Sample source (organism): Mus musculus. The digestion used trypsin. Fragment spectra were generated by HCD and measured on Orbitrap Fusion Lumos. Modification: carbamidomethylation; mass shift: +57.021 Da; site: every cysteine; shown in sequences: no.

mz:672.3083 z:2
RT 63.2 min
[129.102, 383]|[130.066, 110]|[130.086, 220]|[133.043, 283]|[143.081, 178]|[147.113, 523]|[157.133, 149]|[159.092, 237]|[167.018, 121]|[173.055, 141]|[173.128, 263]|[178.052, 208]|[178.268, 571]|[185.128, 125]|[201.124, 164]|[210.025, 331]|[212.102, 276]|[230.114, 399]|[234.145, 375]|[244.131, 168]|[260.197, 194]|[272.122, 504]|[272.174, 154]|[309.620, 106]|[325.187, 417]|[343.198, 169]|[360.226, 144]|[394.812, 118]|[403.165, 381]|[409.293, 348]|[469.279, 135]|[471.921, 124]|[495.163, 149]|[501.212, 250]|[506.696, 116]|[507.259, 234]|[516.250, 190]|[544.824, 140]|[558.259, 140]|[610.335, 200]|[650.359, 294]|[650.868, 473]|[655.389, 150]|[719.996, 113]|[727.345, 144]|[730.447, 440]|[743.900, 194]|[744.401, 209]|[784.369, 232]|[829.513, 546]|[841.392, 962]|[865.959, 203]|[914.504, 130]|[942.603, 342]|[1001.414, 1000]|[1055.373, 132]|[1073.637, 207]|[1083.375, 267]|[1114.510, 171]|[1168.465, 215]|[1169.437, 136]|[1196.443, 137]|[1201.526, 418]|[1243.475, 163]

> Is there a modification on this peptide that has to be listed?
Yes, list carbamylation on the N-terminus.

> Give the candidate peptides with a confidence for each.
{"(+43.01)-VSLCGGGYCISK": "probable"}

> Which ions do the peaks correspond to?
y1-H2O+ 129.102 | y1-NH3+ 130.086 | imm C(cam) 133.043 | b1+ 143.081 | y1+ 147.113 | b2-H2O+ 212.102 | b2+ 230.114 | y2+ 234.145 | b3-H2O+ 325.187 | b3+ 343.198 | y9++ 501.212 | y4+ 507.259 | y6+ 727.345 | y7+ 784.369 | y8+ 841.392 | y9+ 1001.414 | y10+ 1114.510 | y11+ 1201.526

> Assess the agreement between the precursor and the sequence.
The m/z calculates to 672.3078, so the error is +0.8 ppm.